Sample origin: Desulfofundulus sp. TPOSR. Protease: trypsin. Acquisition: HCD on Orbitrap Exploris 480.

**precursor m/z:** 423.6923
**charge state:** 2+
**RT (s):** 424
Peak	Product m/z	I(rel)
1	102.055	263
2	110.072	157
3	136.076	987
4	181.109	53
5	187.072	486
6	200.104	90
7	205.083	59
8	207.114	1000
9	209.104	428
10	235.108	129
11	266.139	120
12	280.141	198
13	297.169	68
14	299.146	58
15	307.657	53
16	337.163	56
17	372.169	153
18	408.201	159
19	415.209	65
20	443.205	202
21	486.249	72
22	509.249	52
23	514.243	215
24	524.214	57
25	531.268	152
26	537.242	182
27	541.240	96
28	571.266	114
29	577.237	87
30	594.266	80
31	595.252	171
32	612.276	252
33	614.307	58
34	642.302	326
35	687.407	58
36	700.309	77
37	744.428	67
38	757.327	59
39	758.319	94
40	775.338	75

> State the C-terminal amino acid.
Glycine (G).

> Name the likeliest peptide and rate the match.
AYAHAQEG 99%

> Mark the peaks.
mz,ion
207.114,a2+
136.076,imm Y
187.072,y2-H2O+
209.104,internal AH
642.302,b6+
102.055,imm E
612.276,y6+
514.243,b5+
443.205,b4+
280.141,internal AHA
595.252,y6-NH3+
408.201,internal AHAQ
110.072,imm H
372.169,internal YAH
235.108,b2+
541.240,y5+
758.319,y7-NH3+
200.104,internal AQ
594.266,y6-H2O+
775.338,y7+
486.249,a5+
415.209,a4+
757.327,y7-H2O+
205.083,y2+
614.307,a6+
524.214,y5-NH3+
337.163,internal HAQ
181.109,internal AH-CO

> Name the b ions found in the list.
b2, b4, b5 and b6.

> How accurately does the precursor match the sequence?
The calculated m/z is 423.6907, so the error is +3.9 ppm.